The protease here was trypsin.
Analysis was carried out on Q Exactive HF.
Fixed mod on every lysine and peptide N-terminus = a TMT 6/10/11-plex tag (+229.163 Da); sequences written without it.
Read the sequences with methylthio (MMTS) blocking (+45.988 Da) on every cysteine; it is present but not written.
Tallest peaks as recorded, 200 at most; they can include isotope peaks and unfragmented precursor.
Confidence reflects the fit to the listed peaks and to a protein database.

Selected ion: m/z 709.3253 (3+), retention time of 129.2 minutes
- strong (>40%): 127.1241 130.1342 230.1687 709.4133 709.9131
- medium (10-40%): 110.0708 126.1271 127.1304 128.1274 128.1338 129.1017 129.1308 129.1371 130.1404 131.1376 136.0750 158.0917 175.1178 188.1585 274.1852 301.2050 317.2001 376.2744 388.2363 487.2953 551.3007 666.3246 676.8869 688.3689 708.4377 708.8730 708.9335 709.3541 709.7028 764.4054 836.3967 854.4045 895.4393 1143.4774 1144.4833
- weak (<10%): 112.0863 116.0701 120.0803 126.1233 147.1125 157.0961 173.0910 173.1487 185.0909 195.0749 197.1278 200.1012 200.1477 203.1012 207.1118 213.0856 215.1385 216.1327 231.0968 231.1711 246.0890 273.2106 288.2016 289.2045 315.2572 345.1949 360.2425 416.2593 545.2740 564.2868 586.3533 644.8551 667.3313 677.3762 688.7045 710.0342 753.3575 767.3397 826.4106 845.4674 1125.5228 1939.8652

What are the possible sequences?
- SAYDSTM(ox)ETMNYAQIR - 98%

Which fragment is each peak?
  175.1178 y1
  288.2016 y2
  416.2593 y3
  487.2953 y4
  764.4054 y6
  895.4393 y7
  1125.5228 y9
  317.2001 b1
  388.2363 b2
  551.3007 b3
  666.3246 b4
  753.3575 b5
  854.4045 b6
  158.0917 y1-17
  836.3967 b6-18
  289.2045 a1
  360.2425 a2
  826.4106 a6
  200.1012 AQ internal
  203.1012 ET-28 internal
  213.0856 ET-18 internal
  231.0968 ET internal
  246.0890 MN internal
  112.0863 immonium R-17
  136.0750 immonium Y
  230.1687 intact tag
  126.1233 reporter ion
  126.1271 reporter ion
  127.1241 reporter ion
  127.1304 reporter ion
  128.1274 reporter ion
  128.1338 reporter ion
  129.1308 reporter ion
  129.1371 reporter ion
  130.1342 reporter ion
  130.1404 reporter ion
  131.1376 reporter ion
  231.1711 intact tag+i
  667.3313 b4+i